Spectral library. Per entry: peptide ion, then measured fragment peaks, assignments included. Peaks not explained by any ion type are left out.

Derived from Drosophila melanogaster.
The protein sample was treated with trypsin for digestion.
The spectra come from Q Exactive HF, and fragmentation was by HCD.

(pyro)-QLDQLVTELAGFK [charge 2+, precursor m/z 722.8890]
Mz 101.071 Int 3 "Imm-Q";
Mz 129.102 Int 4 "y1-18";
Mz 130.087 Int 3 "y1-17";
Mz 147.113 Int 9 "y1";
Mz 197.129 Int 8 "a2";
Mz 225.124 Int 10 "b2";
Mz 231.097 Int 4 "internal TE";
Mz 244.093 Int 40 "internal DQ";
Mz 294.180 Int 6 "y2";
Mz 312.156 Int 10 "a3";
Mz 340.150 Int 35 "b3";
Mz 351.203 Int 21 "y3";
Mz 357.177 Int 41 "internal LDQ";
Mz 415.220 Int 3 "internal TELA";
Mz 422.240 Int 19 "y4";
Mz 440.212 Int 13 "a4";
Mz 450.199 Int 5 "b4-18";
Mz 451.183 Int 6 "b4-17";
Mz 468.209 Int 67 "b4";
Mz 535.328 Int 15 "y5";
Mz 544.311 Int 4 "y10-18^2";
Mz 553.296 Int 11 "a5";
Mz 564.271 Int 3 "b5-17";
Mz 581.292 Int 40 "b5";
Mz 664.367 Int 15 "y6";
Mz 680.356 Int 6 "b6";
Mz 765.415 Int 100 "y7";
Mz 781.403 Int 5 "b7";
Mz 864.484 Int 92 "y8";
Mz 977.569 Int 29 "y9"
Confidence in the match: confident, 99%

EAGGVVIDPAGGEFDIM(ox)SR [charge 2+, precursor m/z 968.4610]
Mz 214.118 Int 5 "internal GGV";
Mz 285.156 Int 7 "internal AGGV";
Mz 297.122 Int 9 "b4-18";
Mz 313.187 Int 5 "internal GGVV";
Mz 315.131 Int 8 "b4";
Mz 386.204 Int 17 "a5";
Mz 396.187 Int 26 "b5-18";
Mz 409.187 Int 4 "y3";
Mz 414.198 Int 32 "b5";
Mz 485.273 Int 10 "a6";
Mz 495.255 Int 13 "b6-18";
Mz 513.269 Int 20 "b6";
Mz 522.267 Int 9 "y4";
Mz 598.275 Int 5 "y11^2";
Mz 766.357 Int 10 "y6-18";
Mz 784.370 Int 6 "y6";
Mz 963.456 Int 7 "y9-64";
Mz 1027.448 Int 15 "y9";
Mz 1098.490 Int 7 "y10";
Mz 1131.547 Int 61 "y11-64";
Mz 1177.534 Int 6 "y11-18";
Mz 1195.545 Int 100 "y11";
Mz 1246.580 Int 21 "y12-64";
Mz 1310.574 Int 45 "y12";
Mz 1359.656 Int 15 "y13-64";
Mz 1423.653 Int 34 "y13";
Mz 1458.734 Int 10 "y14-64";
Mz 1522.733 Int 18 "y14"
Confidence in the match: confident, 99%

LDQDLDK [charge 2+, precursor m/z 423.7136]
Mz 84.045 Int 3 "Imm-Q-17";
Mz 84.082 Int 3 "Imm-K-17";
Mz 86.097 Int 100 "Imm-L/I";
Mz 101.071 Int 4 "Imm-Q";
Mz 129.102 Int 4 "y1-18";
Mz 130.087 Int 3 "y1-17";
Mz 147.113 Int 10 "y1";
Mz 201.124 Int 17 "a2";
Mz 229.119 Int 13 "b2";
Mz 244.093 Int 7 "internal DQ";
Mz 244.132 Int 2 "y2-18";
Mz 262.140 Int 12 "y2";
Mz 359.119 Int 10 "internal DQD";
Mz 375.223 Int 10 "y3";
Mz 454.195 Int 4 "b4-18";
Mz 472.203 Int 5 "b4";
Mz 490.255 Int 7 "y4";
Mz 600.299 Int 4 "y5-18";
Mz 601.284 Int 12 "y5-17";
Mz 618.306 Int 13 "y5";
Mz 733.337 Int 23 "y6"
Confidence in the match: confident, 99%

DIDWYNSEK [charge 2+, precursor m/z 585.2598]
Mz 84.045 Int 3 "Imm-E-18";
Mz 84.081 Int 5 "Imm-K-17";
Mz 86.097 Int 31 "Imm-L/I";
Mz 88.040 Int 2 "a1";
Mz 129.103 Int 15 "y1-18";
Mz 130.086 Int 5 "y1-17";
Mz 136.076 Int 7 "Imm-Y";
Mz 147.113 Int 7 "y1";
Mz 159.092 Int 9 "Imm-W";
Mz 201.124 Int 100 "a2";
Mz 229.119 Int 13 "b2";
Mz 258.144 Int 2 "y2-18";
Mz 274.119 Int 5 "internal DW-28";
Mz 302.113 Int 8 "internal DW";
Mz 344.145 Int 6 "b3";
Mz 363.188 Int 8 "y3";
Mz 460.204 Int 3 "y4-17";
Mz 477.229 Int 9 "y4";
Mz 623.273 Int 2 "y5-17";
Mz 640.294 Int 22 "y5";
Mz 826.376 Int 15 "y6";
Mz 923.398 Int 3 "y7-18";
Mz 924.374 Int 2 "y7-17";
Mz 941.401 Int 39 "y7"
Confidence in the match: confident, 99%